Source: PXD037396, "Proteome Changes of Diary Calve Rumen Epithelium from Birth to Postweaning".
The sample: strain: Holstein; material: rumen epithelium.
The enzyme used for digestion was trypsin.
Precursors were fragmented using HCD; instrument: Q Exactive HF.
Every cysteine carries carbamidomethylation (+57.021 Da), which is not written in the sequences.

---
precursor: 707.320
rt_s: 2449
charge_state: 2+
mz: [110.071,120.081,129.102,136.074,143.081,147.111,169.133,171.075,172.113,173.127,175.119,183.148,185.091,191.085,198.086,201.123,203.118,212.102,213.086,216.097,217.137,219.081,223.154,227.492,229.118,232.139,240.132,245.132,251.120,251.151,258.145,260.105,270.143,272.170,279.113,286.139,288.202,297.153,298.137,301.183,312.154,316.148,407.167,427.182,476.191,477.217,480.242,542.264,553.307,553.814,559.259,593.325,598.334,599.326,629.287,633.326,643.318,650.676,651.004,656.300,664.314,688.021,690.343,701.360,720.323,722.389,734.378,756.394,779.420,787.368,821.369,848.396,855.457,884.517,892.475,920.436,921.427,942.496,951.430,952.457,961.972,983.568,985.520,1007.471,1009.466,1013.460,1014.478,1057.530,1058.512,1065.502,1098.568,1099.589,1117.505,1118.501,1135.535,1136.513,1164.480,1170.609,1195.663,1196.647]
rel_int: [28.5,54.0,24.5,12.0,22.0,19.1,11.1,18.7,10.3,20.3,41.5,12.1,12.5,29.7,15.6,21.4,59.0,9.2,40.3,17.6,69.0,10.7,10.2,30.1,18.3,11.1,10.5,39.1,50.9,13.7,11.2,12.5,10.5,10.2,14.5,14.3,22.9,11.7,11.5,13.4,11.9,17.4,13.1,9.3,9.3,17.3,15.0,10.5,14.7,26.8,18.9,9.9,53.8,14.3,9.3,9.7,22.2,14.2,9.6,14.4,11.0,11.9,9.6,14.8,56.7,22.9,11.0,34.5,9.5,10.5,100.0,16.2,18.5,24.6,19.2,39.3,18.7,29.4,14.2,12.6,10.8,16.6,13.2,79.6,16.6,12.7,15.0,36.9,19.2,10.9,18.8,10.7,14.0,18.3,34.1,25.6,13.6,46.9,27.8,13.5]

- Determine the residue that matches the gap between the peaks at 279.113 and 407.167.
  The spacing of 128.054 matches glutamine (Q), whose residue mass is 128.059.

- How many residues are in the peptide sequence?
  12 amino acid residues.

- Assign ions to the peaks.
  {"175.12": "y1 +R", "232.14": "y2 +G", "477.22": "y4 +NM", "720.32": "y6 +GW", "821.37": "y7 +T", "920.44": "y8 +V", "1007.47": "y9 +S", "1135.54": "y10 +Q", "279.11": "b2 +FM", "407.17": "b3 +Q", "1117.51": "y10-H2O", "1118.50": "y10-NH3", "559.26": "y10-H2O 2+", "476.19": "b4-H2O", "1164.48": "b10-H2O", "251.12": "a2", "240.13": "internal VTG-H2O", "258.15": "internal VTG", "120.08": "immonium F"}

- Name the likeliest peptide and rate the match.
  1. FMQSVTGWNMGR [0.99]
Likely co-fragmented peptide: MLLDSVLTTHER [z=2] - b2 245.13, y4 542.26, y6 756.39, y8 942.50, y10 1170.61